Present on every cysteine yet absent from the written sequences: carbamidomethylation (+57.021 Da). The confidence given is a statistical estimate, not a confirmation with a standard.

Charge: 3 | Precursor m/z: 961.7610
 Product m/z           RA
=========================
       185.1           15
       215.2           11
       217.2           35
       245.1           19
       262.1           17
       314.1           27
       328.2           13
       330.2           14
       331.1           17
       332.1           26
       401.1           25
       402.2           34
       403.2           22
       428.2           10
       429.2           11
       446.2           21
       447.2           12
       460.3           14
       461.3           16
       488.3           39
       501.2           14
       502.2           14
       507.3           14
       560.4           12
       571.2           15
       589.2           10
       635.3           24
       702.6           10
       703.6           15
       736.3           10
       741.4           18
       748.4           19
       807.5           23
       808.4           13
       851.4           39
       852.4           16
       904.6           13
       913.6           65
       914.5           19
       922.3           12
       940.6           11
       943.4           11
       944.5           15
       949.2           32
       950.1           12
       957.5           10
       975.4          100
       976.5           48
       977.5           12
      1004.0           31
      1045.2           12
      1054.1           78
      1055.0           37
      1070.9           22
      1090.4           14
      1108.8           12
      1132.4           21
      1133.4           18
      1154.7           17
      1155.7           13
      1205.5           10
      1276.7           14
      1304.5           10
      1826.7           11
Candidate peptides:
1) DSEPFSNPLAPDGHDVDDPHSFHQSK(+8.01)	0.99
Chemical formula: C118[13C]6H175N33[15N]2O45; Error: -0.4 ppm; Share of listed intensity explained: 51%; Cleavages seen: 13 of 25; Order taken from the database: D1-E3, S6-N7, P8-L9, P11-D12, G13-D15, P19-H20, S21-F22, H23-K26
Explained peaks:
b2-H2O	185.1
b3-H2O	314.1
b3	332.1
a4	401.1
b4	429.2
y8^2	488.3
y4	507.3
a6	635.3
y6	741.4
y14^2	807.5
y23^3	851.4
y16-H2O^2 or b25-H2O^3	904.6
y16^2	913.6
y17^2	949.2
y8-H2O	957.5
y8	975.4
y8 M+1	976.5
y19-H2O^2	1045.2
y19^2	1054.1
y9	1090.4
y21^2	1154.7
y10	1205.5
y23^2	1276.7
y11	1304.5

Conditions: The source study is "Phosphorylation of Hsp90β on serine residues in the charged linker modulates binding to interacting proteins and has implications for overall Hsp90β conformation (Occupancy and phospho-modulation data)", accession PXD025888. Origin (species): Homo sapiens. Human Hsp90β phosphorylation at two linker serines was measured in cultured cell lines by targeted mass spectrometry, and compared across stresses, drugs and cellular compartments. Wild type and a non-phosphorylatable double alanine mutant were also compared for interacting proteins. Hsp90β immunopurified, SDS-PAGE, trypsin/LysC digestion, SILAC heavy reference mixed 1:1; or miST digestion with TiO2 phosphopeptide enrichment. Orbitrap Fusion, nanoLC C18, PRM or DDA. The instrument used was Orbitrap Fusion. Low-resolution MS/MS; allow 0.5 m/z on fragment masses.